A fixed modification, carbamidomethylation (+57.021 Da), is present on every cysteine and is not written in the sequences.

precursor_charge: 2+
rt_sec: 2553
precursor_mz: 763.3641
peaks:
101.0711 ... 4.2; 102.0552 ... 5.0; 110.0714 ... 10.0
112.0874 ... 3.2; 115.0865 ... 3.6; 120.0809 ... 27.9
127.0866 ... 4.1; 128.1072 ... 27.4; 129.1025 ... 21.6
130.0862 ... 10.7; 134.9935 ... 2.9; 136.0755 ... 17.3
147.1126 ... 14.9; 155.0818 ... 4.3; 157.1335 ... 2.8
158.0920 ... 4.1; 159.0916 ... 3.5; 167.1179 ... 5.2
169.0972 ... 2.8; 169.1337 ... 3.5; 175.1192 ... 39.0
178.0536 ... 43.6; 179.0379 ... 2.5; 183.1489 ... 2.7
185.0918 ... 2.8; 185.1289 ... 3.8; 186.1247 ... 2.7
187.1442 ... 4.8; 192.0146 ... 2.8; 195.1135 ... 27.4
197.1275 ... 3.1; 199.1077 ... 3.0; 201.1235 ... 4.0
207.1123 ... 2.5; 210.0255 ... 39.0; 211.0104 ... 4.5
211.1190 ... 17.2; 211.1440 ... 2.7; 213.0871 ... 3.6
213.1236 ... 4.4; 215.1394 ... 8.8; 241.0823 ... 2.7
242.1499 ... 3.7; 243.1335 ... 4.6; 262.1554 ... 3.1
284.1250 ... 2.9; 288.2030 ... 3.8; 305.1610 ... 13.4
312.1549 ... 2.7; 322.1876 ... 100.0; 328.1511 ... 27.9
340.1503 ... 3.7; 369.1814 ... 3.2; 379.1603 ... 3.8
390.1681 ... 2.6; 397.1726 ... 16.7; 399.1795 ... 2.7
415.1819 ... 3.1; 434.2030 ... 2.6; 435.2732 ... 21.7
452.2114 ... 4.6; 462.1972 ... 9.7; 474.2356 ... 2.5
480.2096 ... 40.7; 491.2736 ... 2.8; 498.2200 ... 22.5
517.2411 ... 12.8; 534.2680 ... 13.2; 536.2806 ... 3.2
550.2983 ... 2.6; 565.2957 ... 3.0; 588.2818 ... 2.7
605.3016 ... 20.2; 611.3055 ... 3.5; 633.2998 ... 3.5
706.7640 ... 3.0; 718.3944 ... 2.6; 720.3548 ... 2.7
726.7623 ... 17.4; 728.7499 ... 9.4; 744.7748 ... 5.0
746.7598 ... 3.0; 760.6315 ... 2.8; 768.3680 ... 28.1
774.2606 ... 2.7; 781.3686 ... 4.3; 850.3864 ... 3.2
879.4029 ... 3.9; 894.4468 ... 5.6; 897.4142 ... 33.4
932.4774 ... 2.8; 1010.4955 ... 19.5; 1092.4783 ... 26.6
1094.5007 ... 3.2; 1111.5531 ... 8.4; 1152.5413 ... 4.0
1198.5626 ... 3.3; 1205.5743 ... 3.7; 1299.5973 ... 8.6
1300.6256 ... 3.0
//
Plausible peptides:
  (ac)-LGDSTIEYAPDFR, probability 99%
Modifications: acetylation on the N-terminus; Backbone bonds with an ion: 10 of 12; Measured neutral mass: 1524.714 Da; Residues whose order the peaks leave open: L1-G2, P10-D11
Peak assignments: y(2) at 322.19, y(1) at 175.12, y(7) at 897.41, y(6) at 768.37, b(3) at 328.15, imm(F) at 120.08, a(1) at 128.11, b(2)-H2O at 195.11, b(5)-H2O at 498.22, y(5) at 605.30, y(8) at 1010.50, imm(Y) at 136.08, b(4)-H2O at 397.17, y(2)-NH3 at 305.16, y(4) at 534.27, y(4)-NH3 at 517.24, internal TI at 215.14, y(9) at 1111.55, imm(E) at 102.06, internal TI-CO at 187.14, internal IE at 243.13, b(2) at 213.12, y(1)-NH3 at 158.09, y(7)-H2O at 879.40, a(2) at 185.13, internal PD at 213.09, b(6)-H2O at 611.31, imm(R-NH3) at 112.09, internal TI-H2O at 197.13, b(4) at 415.18, internal APD at 284.13, internal AP at 169.10, internal PD-CO at 185.09, y(5)-NH3 at 588.28

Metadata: Organism(s): Homo sapiens. Recorded for this sample: material: ejaculated spermatozoa. For digestion, trypsin was used. Fragmentation | HCD.